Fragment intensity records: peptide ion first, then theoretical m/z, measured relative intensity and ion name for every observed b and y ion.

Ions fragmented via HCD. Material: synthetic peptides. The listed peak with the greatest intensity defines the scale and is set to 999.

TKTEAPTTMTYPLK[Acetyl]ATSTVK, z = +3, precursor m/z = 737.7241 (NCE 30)
147.113 80 y1
230.150 90 b2
246.181 10 y2
347.229 10 y3
388.729 10 y7++
434.261 50 y4
445.271 10 y8++
460.240 30 b4
493.798 709 y9++
531.277 140 b5
531.760 60 b10++
535.309 90 y5
575.329 90 y10++
606.346 230 y6
613.292 10 b11++
628.330 30 b6
729.378 70 b7
776.451 210 y7
830.425 100 b8
889.535 130 y8
961.466 80 b9
986.588 999 y9
1062.514 130 b10
1149.651 110 y10
1225.577 90 b11
1250.699 60 y11

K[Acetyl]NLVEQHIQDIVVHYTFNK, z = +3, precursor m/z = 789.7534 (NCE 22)
147.113 120 y1
285.156 689 b2
398.240 629 b3
405.201 60 y6++
408.224 70 y3
446.238 100 b7++
454.735 100 y7++
497.308 220 b4
504.269 100 y8++
509.272 120 y4
560.811 320 y9++
618.325 70 y10++
624.323 360 b10++
672.335 120 y5
680.865 350 b11++
730.399 290 b12++
807.425 280 y13++
809.394 330 y6
848.462 230 b14++
871.455 200 y14++
908.462 220 y7
929.994 100 b15++
935.976 739 y15++
985.510 849 y16++
1007.531 110 y8
1042.052 999 y17++
1099.074 300 y18++
1111.074 360 b18++

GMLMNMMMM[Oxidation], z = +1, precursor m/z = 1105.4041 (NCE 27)
166.053 290 y1
189.069 50 b2
297.094 999 y2
302.153 410 b3
428.134 579 y3
433.194 130 b4
547.237 310 b5
559.175 350 y4
673.218 230 y5
678.277 799 b6
804.258 100 y6
809.318 450 b7
917.342 140 y7
940.358 140 b8

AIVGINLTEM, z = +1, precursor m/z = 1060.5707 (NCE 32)
185.128 190 b2
279.101 60 y2
284.197 140 b3
341.218 999 b4
380.149 140 y3
454.302 200 b5
568.345 290 b6
607.276 70 y5
681.429 280 b7
782.477 70 b8
876.450 60 y8

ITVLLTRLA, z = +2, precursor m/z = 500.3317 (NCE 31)
203.139 30 y2
215.139 440 b2
287.190 10 y5++
314.207 150 b3
343.732 10 y6++
359.240 70 y3
427.292 80 b4
460.288 400 y4
573.372 859 y5
686.456 999 y6
785.524 969 y7
797.524 60 b7
886.572 390 y8

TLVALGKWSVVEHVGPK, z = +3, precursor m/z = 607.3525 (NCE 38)
147.113 60 y1
215.139 999 b2
244.166 150 y2
269.161 10 y5++
301.187 470 y3
314.207 150 b3
383.216 30 y7++
385.245 70 b4
400.255 290 y4
537.314 330 y5
569.306 20 y10++
633.354 90 y11++
661.864 100 y12++
666.357 330 y6
718.406 60 y13++
753.925 110 y14++
765.425 430 y7
803.459 90 y15++
864.494 220 y8
951.526 629 y9
956.556 20 b9
1137.605 559 y10
1265.700 30 y11
1322.722 90 y12

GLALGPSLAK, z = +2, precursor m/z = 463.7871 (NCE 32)
147.113 40 y1
171.113 639 b2
218.150 70 y2
242.150 569 b3
258.163 20 y5++
286.674 10 y6++
331.234 50 y3
343.216 20 y7++
355.234 10 b4
418.266 30 y4
515.319 230 y5
572.340 999 y6
685.424 440 y7
756.461 529 y8

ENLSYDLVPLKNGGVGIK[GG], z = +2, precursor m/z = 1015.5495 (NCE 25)
244.093 50 b2
261.156 240 y1
357.177 40 b3
374.240 50 y2
431.261 140 y3
444.209 30 b4
530.330 20 y4
587.351 20 y5
607.272 10 b5
644.373 30 y6
722.299 60 b6
758.416 40 y7
793.949 20 y14++
828.933 20 b16++
835.383 90 b7
837.465 40 y15++
885.475 10 b17++
886.510 50 y8
894.007 20 y16++
934.452 150 b8
999.595 20 y9
1096.647 999 y10
1195.716 130 y11
1308.800 50 y12
1386.726 20 b12
1423.827 60 y13
1443.748 10 b13
1500.769 10 b14
1586.890 30 y14
1599.838 50 b15
1656.859 10 b16
1673.922 20 y15
1769.943 40 b17

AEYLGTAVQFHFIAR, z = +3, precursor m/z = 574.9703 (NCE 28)
175.119 40 y1
201.087 430 b2
246.156 50 y2
359.240 40 y3
364.150 350 b3
395.722 10 y6++
459.751 40 y7++
477.234 30 b4
506.309 70 y4
509.285 110 y8++
544.804 130 y9++
595.327 130 y10++
623.838 999 y11++
643.367 100 y5
680.380 320 y12++
761.912 260 y13++
790.436 110 y6
918.494 130 y7
1017.563 50 y8
1088.600 20 y9
1246.669 30 y11

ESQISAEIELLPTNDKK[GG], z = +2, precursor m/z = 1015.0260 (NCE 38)
217.082 40 b2
261.156 140 y1
345.140 220 b3
389.251 310 y2
458.225 50 b4
504.278 170 y3
545.257 10 b5
616.294 30 b6
618.321 160 y4
719.368 70 y5
745.336 50 b7
816.421 999 y6
858.420 30 b8
929.505 170 y7
987.463 10 b9
1042.589 50 y8
1171.632 50 y9
1284.716 40 y10
1413.758 10 y11
1484.796 20 y12
1571.828 20 y13

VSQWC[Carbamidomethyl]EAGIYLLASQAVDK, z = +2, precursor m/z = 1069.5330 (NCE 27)
147.113 20 y1
262.140 160 y2
315.166 170 b3
361.208 100 y3
432.245 170 y4
501.246 160 b4
560.304 80 y5
647.336 390 y6
661.276 80 b5
718.373 500 y7
790.319 110 b6
831.457 340 y8
861.356 140 b7
912.453 100 y16++
918.377 140 b8
944.541 310 y9
976.483 60 y17++
1019.999 20 y18++
1031.462 170 b9
1107.604 999 y10
1194.525 80 b10
1220.688 180 y11
1277.710 809 y12
1307.609 70 b11
1348.747 500 y13
1420.693 40 b12
1477.790 320 y14
1491.730 50 b13
1637.820 440 y15
1823.900 180 y16

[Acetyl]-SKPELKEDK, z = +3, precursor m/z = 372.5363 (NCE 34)
147.113 999 y1
258.145 120 b2
260.142 60 y4++
262.140 819 y2
316.684 300 y5++
355.198 290 b3
363.213 60 b6++
391.182 959 y3
429.732 899 y7++
484.240 200 b4
485.248 190 b8++
493.779 170 y8++
519.277 699 y4
597.324 220 b5
632.361 579 y5
761.404 400 y6
858.457 310 y7

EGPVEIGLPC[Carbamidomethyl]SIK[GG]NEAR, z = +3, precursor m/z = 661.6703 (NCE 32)
175.119 40 y1
246.156 80 y2
284.124 20 b3
366.193 20 y5++
375.199 30 y3
383.193 30 b4
422.735 20 y6++
489.242 110 y4
512.235 20 b5
546.267 40 y8++
594.793 999 y9++
651.335 70 y10++
679.846 30 y11++
682.341 20 b7
731.379 190 y5
736.388 40 y12++
795.425 30 b8
844.464 80 y6
931.496 220 y7
1091.526 130 y8
1188.579 470 y9
1301.663 10 y10
1358.684 30 y11
1471.769 10 y12

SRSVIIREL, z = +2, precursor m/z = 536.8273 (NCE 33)
132.102 120 y1
244.140 290 b2
261.145 40 y2
328.708 20 b6++
331.172 90 b3
406.759 739 b7++
417.246 190 y3
430.241 170 b4
471.280 450 b8++
493.311 110 y8++
530.330 440 y4
543.325 769 b5
643.414 569 y5
656.409 440 b6
742.482 290 y6
812.510 30 b7
829.514 999 y7